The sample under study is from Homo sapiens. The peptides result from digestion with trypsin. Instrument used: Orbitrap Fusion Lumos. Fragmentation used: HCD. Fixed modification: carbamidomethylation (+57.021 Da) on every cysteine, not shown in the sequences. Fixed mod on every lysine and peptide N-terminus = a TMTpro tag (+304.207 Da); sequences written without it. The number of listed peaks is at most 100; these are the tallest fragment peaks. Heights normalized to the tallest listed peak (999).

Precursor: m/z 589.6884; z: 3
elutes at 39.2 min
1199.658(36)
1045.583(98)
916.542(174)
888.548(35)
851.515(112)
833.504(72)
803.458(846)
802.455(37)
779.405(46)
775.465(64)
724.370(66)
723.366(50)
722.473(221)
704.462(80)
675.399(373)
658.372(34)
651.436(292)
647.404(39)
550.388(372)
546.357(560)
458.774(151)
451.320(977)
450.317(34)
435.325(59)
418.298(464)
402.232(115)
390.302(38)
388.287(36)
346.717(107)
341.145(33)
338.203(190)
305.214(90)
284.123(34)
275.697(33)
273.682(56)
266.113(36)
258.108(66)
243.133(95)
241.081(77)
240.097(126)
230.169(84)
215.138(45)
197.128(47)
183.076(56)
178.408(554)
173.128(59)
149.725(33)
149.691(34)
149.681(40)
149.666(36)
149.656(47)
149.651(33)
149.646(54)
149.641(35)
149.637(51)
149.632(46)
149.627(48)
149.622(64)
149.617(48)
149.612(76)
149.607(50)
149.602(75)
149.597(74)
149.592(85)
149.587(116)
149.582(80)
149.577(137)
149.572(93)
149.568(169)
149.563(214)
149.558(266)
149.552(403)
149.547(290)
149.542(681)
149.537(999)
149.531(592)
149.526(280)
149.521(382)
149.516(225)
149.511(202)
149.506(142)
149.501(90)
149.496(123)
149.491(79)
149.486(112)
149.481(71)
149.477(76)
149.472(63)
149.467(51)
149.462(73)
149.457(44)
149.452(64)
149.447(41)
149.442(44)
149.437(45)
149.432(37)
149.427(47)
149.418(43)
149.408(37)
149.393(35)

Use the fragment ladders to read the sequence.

The neutral mass calculated from the precursor m/z 589.6884 and charge 3+ is 1766.043 Da.

Start at 19.018 (water plus a proton) and follow the y series from the C-terminus:
y1 451.320: +432.302 = K(+304.21)
y2 550.388: +99.068 = V
y3 651.436: +101.048 = T
y4 722.473: +71.037 = A
y5 851.515: +129.042 = E
From the last y ion up to MH+: 915.54 = a gap, not read here

For the b series, read from the N-terminus and start from a proton (1.007):
b1 418.298: +417.291 = L/I with the terminal +304.21
b2 546.357: +128.059 = Q
b3 675.399: +129.042 = E
b4 803.458: +128.059 = Q
b5 916.542: +113.084 = L/I
b6 1045.583: +129.041 = E

matched_peptide = LQEQLEATVK; calculated_mass = 1766.043 Da. The mass differences alone cannot distinguish L from I.

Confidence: 0.99
Fragment assignments: 451.320 y1, 550.388 y2, 275.697 y2^2+, 651.436 y3, 722.473 y4, 851.515 y5, 418.298 b1, 546.357 b2, 675.399 b3, 803.458 b4, 916.542 b5, 1045.583 b6, 704.462 y4-H2O, 833.504 y5-H2O, 658.372 b3-NH3, 1199.658 b8-H2O, 390.302 a1, 647.404 a3, 775.465 a4, 888.548 a5, 305.214 whole tag